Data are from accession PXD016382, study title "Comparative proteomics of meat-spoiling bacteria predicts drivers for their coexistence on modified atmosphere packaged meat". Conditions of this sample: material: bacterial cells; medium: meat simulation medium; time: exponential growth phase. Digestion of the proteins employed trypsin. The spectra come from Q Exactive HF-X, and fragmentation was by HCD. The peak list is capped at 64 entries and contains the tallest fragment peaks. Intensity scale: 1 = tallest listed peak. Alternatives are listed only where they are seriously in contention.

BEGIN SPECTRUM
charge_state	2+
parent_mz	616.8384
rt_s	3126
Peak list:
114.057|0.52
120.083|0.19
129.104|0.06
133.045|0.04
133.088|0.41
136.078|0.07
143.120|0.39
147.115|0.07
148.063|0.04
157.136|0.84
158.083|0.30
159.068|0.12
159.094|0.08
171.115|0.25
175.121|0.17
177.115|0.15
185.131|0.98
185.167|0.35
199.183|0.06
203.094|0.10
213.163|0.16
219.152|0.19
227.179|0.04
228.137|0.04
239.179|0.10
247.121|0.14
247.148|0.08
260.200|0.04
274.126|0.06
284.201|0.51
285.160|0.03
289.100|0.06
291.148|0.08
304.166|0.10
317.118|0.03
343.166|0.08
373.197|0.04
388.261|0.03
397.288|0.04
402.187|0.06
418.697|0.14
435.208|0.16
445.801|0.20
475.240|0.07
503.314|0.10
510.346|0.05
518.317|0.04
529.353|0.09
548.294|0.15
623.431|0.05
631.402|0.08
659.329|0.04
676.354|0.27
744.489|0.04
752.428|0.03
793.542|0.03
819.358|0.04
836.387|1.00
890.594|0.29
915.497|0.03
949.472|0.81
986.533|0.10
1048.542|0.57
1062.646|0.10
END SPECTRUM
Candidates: {"AIVIC[+57.0215]QLMER": "confident"}
PTMs: carbamidomethylation on C5
Precursor mass error: +16.7 ppm
Backbone bonds with an ion: 8 of 9
Observed mass: 1231.662 Da
Peak labels: y1 (175.12) | y2 (304.17) | y3 (435.21) | y4 (548.29) | y5 (676.35) | y6 (836.39) | y6++ (418.70) | y7 (949.47) | y7++ (475.24) | y8 (1048.54) | b2 (185.13) | b3 (284.20) | b4 (397.29) | y5-NH3 (659.33) | y6-NH3 (819.36) | a2 (157.14) | internal IV-CO (185.17) | internal IV (213.16) | internal IC[+57.0215] (274.13) | internal C[+57.0215]Q (289.10) | internal VIC[+57.0215] (373.20) | internal IC[+57.0215]Q (402.19) | immonium C(cam) (133.05)